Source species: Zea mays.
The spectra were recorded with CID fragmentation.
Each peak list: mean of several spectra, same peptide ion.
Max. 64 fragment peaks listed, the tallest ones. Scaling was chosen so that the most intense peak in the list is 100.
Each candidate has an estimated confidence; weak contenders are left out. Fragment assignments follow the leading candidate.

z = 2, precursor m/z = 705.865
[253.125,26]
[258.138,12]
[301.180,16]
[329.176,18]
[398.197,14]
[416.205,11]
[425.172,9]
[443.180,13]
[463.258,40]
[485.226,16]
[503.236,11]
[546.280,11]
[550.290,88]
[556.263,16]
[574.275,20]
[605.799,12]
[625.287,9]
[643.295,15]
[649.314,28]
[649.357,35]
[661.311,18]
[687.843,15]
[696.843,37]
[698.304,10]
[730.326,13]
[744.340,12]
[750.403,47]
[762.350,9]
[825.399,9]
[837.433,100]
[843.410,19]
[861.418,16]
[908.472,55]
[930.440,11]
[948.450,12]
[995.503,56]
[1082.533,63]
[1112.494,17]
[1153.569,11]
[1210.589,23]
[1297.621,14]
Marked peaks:
- 253.125: y(2)
- 463.258: y(4)
- 550.290: y(5)
- 649.357: y(6)
- 750.403: y(7)
- 837.433: y(8)
- 908.472: y(9)
- 995.503: y(10)
- 1082.533: y(11)
- 1153.569: y(12)
- 1210.589: y(13)
- 605.799: y(13)++
- 1297.621: y(14)
- 649.314: y(14)++
- 258.138: b(3)
- 329.176: b(4)
- 416.205: b(5)
- 503.236: b(6)
- 574.275: b(7)
- 661.311: b(8)
- 762.350: b(9)
- 861.418: b(10)
- 948.450: b(11)
- 398.197: b(5)-H2O
- 485.226: b(6)-H2O
- 556.263: b(7)-H2O
- 643.295: b(8)-H2O
- 744.340: b(9)-H2O
- 843.410: b(10)-H2O
- 930.440: b(11)-H2O
- 301.180: a(4)
- 546.280: a(7)
- 696.843: precursor-H2O++
Putative peptide: ISGASSASTVSPLPH [0.99]
Modified residues: none
Monoisotopic mass: 1409.7151 Da
Stretches of unproven order: P12-L13, P14-H15